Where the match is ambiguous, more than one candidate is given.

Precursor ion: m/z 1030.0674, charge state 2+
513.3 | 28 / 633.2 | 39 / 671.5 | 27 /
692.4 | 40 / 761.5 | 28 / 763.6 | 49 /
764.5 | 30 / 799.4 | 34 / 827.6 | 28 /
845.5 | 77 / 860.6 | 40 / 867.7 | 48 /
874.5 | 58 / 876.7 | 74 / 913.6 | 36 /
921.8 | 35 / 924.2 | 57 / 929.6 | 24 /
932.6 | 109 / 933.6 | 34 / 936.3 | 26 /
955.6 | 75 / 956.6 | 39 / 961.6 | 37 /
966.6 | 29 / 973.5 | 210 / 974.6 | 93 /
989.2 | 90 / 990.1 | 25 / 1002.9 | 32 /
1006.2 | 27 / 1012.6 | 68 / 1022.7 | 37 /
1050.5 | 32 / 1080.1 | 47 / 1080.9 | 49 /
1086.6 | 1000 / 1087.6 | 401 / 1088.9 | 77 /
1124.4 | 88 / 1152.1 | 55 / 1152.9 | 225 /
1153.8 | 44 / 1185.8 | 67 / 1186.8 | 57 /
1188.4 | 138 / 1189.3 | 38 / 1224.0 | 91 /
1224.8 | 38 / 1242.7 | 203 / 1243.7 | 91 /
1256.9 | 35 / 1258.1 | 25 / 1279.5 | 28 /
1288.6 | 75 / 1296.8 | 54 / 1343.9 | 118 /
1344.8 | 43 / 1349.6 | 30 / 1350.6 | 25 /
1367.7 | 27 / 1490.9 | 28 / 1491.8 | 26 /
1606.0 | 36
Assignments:
y6 692.4
b7-H2O 799.4
b8 874.5
b9-H2O 955.6
b9 973.5
b9 isotope 974.6
y10 1086.6
y10 isotope 1087.6
y11 1185.8
y11 isotope 1186.8
y12 1242.7
y12 isotope 1243.7
b12 1296.8
y13 1343.9
y13 isotope 1344.8
b13 1367.7
y14 1490.9
y14 isotope 1491.8
y15 1606.0
Top hit: IVLQDFTGVPLLADLAAM(ox)R
Estimated confidence: 0.95
PTMs: oxidation on M18
Chemical formula: C93H155N23O27S
Share of listed intensity explained: 54%
Cleavages seen: 8 of 18
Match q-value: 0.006
Neutral mass: 2058.120 Da
Order not fixed by the main ion series: I1-Q4, P10-L12, D14-R19

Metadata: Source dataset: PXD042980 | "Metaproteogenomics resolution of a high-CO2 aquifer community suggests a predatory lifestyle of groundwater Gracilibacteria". Conditions of this sample: organism: groundwater microbial community; material: filtered groundwater biomass; setting: high-CO2 cold-water geyser groundwater; extract: SDS protein extract, in-gel tryptic digest. Proteins were cut into peptides with trypsin. How were the spectra acquired? On LTQ Orbitrap Elite, using CID. Fragment tolerance: 0.5 m/z.